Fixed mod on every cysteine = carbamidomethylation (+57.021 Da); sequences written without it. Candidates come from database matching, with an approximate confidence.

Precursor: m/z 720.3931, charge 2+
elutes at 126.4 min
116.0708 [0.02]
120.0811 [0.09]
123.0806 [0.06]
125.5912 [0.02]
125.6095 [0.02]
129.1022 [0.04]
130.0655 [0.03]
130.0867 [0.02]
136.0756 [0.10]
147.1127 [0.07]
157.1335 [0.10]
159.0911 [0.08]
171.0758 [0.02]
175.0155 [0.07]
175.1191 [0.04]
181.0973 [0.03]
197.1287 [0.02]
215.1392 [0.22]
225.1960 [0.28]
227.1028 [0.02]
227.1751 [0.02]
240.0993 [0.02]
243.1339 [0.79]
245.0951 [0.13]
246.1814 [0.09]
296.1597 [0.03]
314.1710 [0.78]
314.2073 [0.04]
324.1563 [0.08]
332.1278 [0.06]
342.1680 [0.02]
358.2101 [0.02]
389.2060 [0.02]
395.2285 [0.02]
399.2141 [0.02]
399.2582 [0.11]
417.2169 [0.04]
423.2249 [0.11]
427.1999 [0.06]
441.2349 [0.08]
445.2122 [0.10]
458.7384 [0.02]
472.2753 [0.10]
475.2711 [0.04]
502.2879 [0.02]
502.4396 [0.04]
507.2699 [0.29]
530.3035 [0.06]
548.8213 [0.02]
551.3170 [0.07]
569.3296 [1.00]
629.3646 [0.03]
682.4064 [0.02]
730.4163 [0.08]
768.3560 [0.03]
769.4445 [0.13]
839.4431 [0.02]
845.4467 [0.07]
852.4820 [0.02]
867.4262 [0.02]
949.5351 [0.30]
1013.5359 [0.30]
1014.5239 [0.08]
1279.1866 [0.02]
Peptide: LEAIPM(+15.99)SIPPEVK
Confidence: 99%
Monoisotopic mass: 1438.7742 Da
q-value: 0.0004
Protein's organism: Homo sapiens
Measured neutral mass: 1438.772 Da
Specificity: one end was not made by the enzyme
Peak labels: y5 at 569.3296, b2 at 243.1339, b3 at 314.1710, y9 at 1013.5359, y9-CH4SO at 949.5351, y9++ at 507.2699, a2 at 215.1392, PM(+15.99) internal at 245.0951, y7 at 769.4445, PPEV internal at 423.2249, IPM(+15.99)S internal at 445.2122, y4 at 472.2753, y2 at 246.1814, PPE internal at 324.1563, y1 at 147.1127, y5-H2O at 551.3170, PM(+15.99)S internal at 332.1278, y1-H2O at 129.1022, y9-CH4SO++ at 475.2711, b3-H2O at 296.1597, y6 at 682.4064, y8-CH4SO at 852.4820, SIPP internal at 395.2285, PE internal at 227.1028, y1-NH3 at 130.0867

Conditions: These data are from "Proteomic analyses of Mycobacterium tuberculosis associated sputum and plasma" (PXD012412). Species listed for the study: Mycobacterium tuberculosis and Homo sapiens. Recorded for this sample: extract: FASP tryptic digest. The digestion used trypsin. Precursors were fragmented using HCD; instrument: Q Exactive.